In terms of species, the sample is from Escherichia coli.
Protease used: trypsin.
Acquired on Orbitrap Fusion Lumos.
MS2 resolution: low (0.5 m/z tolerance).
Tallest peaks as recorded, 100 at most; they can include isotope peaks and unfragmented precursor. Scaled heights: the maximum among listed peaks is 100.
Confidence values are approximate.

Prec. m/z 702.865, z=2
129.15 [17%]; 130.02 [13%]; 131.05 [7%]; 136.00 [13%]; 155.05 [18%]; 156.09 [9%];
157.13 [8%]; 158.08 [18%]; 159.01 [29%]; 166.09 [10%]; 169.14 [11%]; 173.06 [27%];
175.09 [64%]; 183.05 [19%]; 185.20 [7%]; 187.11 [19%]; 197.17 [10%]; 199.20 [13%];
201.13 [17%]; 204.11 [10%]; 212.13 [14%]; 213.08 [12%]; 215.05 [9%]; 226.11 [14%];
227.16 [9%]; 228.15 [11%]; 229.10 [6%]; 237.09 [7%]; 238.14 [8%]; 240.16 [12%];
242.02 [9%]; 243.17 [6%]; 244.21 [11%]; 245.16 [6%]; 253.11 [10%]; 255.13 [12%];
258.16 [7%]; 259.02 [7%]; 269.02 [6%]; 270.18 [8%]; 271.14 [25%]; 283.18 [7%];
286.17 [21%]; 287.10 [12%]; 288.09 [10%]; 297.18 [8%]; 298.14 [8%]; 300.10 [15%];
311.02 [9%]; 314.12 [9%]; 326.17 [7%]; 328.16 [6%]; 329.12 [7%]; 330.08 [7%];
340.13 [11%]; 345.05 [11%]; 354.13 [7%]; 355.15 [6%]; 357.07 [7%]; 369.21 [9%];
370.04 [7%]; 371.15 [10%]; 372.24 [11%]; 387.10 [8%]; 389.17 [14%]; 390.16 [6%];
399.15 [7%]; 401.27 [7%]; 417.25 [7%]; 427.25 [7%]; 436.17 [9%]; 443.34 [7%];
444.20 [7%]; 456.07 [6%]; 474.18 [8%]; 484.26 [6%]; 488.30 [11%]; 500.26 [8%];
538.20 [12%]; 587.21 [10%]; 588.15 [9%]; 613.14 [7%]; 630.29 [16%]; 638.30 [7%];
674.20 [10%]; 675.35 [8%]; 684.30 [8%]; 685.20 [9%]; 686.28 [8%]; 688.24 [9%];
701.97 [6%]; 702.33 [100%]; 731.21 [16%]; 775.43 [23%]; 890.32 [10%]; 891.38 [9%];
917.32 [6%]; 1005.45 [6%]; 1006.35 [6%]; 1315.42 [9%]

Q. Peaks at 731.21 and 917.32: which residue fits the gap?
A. Spacing 186.11 -> tryptophan (W), residue mass 186.08.

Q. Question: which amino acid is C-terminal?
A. Arginine, R.

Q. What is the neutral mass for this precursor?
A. Applying (m/z − 1.00728) × 2 yields 1403.715 Da.

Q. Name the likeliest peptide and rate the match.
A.
- [Carbamyl]-SLRDDTWVTLR | 85%

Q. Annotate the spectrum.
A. 175.09 -> y1 | 159.01 -> Imm-W | 271.14 -> y2-NH3 | 775.43 -> y6 | 158.08 -> y1-NH3 | 731.21 -> b6 | 630.29 -> b5 | 389.17 -> y3 | 226.11 -> b2-H2O | 372.24 -> a3 or y3-NH3 | 244.21 -> b2 | 488.30 -> y4 | 890.32 -> y7 | 270.18 -> y2-H2O | 131.05 -> b1 | 1005.45 -> y8 | 917.32 -> b7